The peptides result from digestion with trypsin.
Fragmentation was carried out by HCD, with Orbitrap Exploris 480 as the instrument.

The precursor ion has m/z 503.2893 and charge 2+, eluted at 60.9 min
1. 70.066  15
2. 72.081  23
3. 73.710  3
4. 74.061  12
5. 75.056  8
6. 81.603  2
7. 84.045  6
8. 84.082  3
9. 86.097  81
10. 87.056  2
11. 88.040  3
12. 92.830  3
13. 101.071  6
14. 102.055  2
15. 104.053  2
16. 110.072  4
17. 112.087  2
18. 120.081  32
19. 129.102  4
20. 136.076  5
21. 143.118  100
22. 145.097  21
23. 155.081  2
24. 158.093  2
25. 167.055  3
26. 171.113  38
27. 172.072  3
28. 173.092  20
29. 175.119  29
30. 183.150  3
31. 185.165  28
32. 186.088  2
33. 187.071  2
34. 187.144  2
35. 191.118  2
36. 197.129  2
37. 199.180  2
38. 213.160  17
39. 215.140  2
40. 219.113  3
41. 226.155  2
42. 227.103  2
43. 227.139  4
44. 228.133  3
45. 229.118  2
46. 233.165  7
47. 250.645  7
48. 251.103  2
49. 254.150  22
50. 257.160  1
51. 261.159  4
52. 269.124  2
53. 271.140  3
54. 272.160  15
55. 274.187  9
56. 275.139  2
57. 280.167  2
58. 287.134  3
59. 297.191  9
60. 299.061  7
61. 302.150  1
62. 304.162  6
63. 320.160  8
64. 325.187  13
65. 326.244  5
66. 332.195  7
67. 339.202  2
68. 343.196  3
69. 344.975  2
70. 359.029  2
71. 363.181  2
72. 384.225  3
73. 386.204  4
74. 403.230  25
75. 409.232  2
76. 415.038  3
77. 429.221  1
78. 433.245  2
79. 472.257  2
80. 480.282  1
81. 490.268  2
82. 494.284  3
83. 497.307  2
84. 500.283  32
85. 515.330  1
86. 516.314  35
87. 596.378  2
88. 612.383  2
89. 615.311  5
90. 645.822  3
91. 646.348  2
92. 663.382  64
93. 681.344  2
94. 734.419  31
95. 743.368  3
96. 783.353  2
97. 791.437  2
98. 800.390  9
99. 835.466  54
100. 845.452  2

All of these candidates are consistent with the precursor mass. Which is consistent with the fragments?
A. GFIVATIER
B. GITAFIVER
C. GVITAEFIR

Answer: B

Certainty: 99%
Peak identities: 175.119 -> y1, 304.162 -> y2, 403.230 -> y3, 516.314 -> y4, 663.382 -> y5, 332.195 -> y5++, 734.419 -> y6, 835.466 -> y7, 171.113 -> b2, 272.160 -> b3, 343.196 -> b4, 490.268 -> b5, 158.093 -> y1-NH3, 287.134 -> y2-NH3, 386.204 -> y3-NH3, 409.232 -> y7-H2O++, 254.150 -> b3-H2O, 325.187 -> b4-H2O, 472.257 -> b5-H2O, 143.118 -> a2, 494.284 -> p-H2O++, 145.097 -> int. TA-CO, 155.081 -> int. TA-H2O, 173.092 -> int. TA, 187.144 -> int. IT-CO, 191.118 -> int. AF-CO, 197.129 -> int. IT-H2O, 215.140 -> int. IT, 219.113 -> int. AF, 229.118 -> int. VE, 233.165 -> int. FI-CO, 261.159 -> int. FI, 302.150 -> int. TAF-H2O, 320.160 -> int. TAF, 433.245 -> int. ITAF, 72.081 -> imm V, 74.061 -> imm T, 84.045 -> imm E-H2O, 86.097 -> imm L/I, 102.055 -> imm E, 112.087 -> imm R-NH3, 120.081 -> imm F
Further peaks fit a co-eluting peptide: VILVGNLGQDPEVR (3+, m/z 503.62): 213.160 -> b2, 274.187 -> y2, 326.244 -> b3, 500.283 -> y4, 596.378 -> b6, 615.311 -> y5, 743.368 -> y6, 800.390 -> y7